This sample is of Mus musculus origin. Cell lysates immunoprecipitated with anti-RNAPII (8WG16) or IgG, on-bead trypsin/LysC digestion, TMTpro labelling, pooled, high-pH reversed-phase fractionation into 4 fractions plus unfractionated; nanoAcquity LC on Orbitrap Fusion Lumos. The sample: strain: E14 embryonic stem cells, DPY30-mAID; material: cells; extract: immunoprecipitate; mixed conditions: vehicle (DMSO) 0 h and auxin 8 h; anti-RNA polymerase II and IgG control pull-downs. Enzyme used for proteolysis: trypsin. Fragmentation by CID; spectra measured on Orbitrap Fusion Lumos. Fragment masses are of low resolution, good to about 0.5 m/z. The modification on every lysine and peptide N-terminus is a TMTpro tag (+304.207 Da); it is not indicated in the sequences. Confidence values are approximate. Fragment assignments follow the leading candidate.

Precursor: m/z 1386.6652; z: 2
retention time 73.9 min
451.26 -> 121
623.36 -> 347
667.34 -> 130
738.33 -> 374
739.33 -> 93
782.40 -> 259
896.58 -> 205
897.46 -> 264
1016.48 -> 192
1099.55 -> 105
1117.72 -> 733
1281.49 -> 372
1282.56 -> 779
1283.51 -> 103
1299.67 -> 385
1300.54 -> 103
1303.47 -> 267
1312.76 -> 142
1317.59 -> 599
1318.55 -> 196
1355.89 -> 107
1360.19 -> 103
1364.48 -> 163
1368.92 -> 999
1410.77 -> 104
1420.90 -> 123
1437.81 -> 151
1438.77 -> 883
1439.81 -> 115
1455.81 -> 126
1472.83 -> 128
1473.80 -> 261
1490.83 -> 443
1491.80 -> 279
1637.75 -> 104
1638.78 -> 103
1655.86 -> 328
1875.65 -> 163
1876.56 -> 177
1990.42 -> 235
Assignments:
451.26 → y1
623.36 → y3
667.34 → b3
738.33 → y4
739.33 → y4 13C
896.58 → b5
1016.48 → y6
1099.55 → y7-H2O
1117.72 → y7
1281.49 → b9
1317.59 → y8-H2O
1318.55 → y8-H2O 13C
1437.81 → b11
1473.80 → y10-H2O
1637.75 → b12-H2O
1655.86 → b12
Top candidate: QYANDNGVDGVW(diox)TYDDATK
Estimated confidence: 0.90
Elemental formula: C108[13C]14H180N26[15N]4O43; Mass error: -0.5 ppm; Intensity explained: 40%; Backbone bonds with an ion: 9 of 18; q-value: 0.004; Protein's organism: Streptococcus sp.; Stretches of unproven order: Q1-A3, N4-D5, N6-D9, G10-V11, Y14-D15, A17-T18